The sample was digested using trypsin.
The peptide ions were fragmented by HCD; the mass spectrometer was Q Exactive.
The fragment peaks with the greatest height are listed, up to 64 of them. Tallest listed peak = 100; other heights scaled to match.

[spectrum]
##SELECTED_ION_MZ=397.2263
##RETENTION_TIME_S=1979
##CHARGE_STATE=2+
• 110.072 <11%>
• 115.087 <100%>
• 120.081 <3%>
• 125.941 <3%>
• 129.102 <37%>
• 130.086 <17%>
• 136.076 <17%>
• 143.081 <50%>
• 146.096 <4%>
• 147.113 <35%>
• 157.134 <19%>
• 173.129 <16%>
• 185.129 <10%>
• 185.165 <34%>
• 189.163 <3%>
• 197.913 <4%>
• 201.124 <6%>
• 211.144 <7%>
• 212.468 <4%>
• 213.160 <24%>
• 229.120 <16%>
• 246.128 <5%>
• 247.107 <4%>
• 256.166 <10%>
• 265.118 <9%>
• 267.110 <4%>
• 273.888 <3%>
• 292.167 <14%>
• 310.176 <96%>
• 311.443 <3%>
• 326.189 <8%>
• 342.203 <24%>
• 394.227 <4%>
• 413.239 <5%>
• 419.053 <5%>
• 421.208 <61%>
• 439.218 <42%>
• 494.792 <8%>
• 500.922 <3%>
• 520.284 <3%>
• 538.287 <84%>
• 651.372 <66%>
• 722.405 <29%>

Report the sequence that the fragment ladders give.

Precursor record: m/z 397.2263 | charge 2+ | neutral mass 792.438 Da.

For the y series, read from the C-terminus and start from water plus a proton (19.018):
y1 147.113: +128.095 = K
y2 310.176: +163.063 = Y
y3 439.218: +129.042 = E
y4 538.287: +99.069 = V
y5 651.372: +113.085 = L/I
y6 722.405: +71.033 = A
Gap from the last y ion to MH+: 71.04 = A

b ions in order from the N-terminus, measured from a proton (1.007):
b2 143.081: +142.074 = maybe A + A
b3 256.166: +113.085 = L/I

Answer: the peptide is AALVEYK, with calculated mass 792.438 Da. The steps do not tell L from I, so the letters chosen there are not shown by the ladders.

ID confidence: 99%
Fragment matches: 115.087 a2, 129.102 y1-H2O, 130.086 y1-NH3, 136.076 immonium Y, 143.081 b2, 147.113 y1, 157.134 AL-CO internal, 185.129 AL internal, 185.165 LV-CO internal, 201.124 VE-CO internal, 213.160 LV internal, 229.120 VE internal, 256.166 b3, 292.167 y2-H2O, 310.176 y2, 326.189 y5++, 342.203 LVE internal, 413.239 ALVE internal, 421.208 y3-H2O, 439.218 y3, 538.287 y4, 651.372 y5, 722.405 y6